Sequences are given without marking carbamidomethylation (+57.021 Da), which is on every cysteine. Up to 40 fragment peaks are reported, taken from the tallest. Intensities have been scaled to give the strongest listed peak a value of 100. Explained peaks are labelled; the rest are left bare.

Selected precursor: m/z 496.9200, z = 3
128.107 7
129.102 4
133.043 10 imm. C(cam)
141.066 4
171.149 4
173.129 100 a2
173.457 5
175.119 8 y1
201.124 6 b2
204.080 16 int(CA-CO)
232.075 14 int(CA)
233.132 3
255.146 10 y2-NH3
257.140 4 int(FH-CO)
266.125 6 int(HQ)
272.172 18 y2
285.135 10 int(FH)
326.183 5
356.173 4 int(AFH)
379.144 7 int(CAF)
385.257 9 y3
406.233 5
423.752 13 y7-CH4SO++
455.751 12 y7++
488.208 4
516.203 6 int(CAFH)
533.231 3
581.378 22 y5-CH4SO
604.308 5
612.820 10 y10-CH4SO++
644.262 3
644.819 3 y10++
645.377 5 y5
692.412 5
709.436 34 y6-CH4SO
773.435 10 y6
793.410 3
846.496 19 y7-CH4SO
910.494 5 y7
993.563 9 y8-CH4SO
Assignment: SICAFHQM(ox)ILPR
Probability: 99%
Formula: C65H105N19O17S2; Precursor mass error: +0.3 ppm; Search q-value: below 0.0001; Stretches of unproven order: S1-I2, C3-F5, M8-I9

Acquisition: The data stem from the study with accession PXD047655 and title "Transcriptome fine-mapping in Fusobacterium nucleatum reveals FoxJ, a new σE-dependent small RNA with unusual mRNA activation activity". Species of origin: Fusobacterium nucleatum subsp. nucleatum ATCC 23726. Experimental condition: strain: ATCC 23726; material: cells; genome: NZ_CP028109.1. Digestion of the proteins employed trypsin. The peptide ions were fragmented by HCD; the mass spectrometer was Orbitrap Fusion.